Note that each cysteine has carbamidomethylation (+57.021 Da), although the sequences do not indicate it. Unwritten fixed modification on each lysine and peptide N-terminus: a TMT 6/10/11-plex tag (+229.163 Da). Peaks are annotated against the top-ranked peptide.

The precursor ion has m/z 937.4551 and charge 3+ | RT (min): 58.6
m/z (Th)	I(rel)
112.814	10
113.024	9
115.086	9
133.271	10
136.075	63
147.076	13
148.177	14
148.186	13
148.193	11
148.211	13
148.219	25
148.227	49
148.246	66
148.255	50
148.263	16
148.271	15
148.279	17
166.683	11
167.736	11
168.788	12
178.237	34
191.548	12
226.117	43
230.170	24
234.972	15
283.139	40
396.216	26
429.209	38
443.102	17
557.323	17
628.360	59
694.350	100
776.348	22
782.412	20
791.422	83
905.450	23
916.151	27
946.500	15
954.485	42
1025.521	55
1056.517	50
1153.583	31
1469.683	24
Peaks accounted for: [(147.076, "y1"), (429.209, "y4"), (694.350, "y7"), (1056.517, "y10"), (1469.683, "y14"), (557.323, "b3"), (628.360, "b4"), (791.422, "b5"), (954.485, "b6"), (1025.521, "b7"), (1153.583, "b8"), (226.117, "internal PQ"), (283.139, "internal PQG"), (136.075, "imm(Y)"), (230.170, "tag ion")]
Candidate: QQAAYYAQTSPQGMPQHPPAPQGQ (strong)
Precursor error: -0.4 ppm | Bonds covered: 11 of 23 | Protein match: K Homology domain-containing protein (FUBP1, A0ABI7XGU4) | Taxon: Felis catus | Observed mass: 2809.343 Da

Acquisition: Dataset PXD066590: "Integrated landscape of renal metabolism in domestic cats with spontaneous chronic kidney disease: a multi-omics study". Source species: Felis catus. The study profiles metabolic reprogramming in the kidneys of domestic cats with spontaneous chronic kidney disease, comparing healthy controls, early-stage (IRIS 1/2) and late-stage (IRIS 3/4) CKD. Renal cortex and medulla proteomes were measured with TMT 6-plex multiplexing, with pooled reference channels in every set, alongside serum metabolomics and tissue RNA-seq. Recorded for this sample: material: kidney cortex. Protease: trypsin. The instrument in this experiment was Orbitrap Fusion Lumos.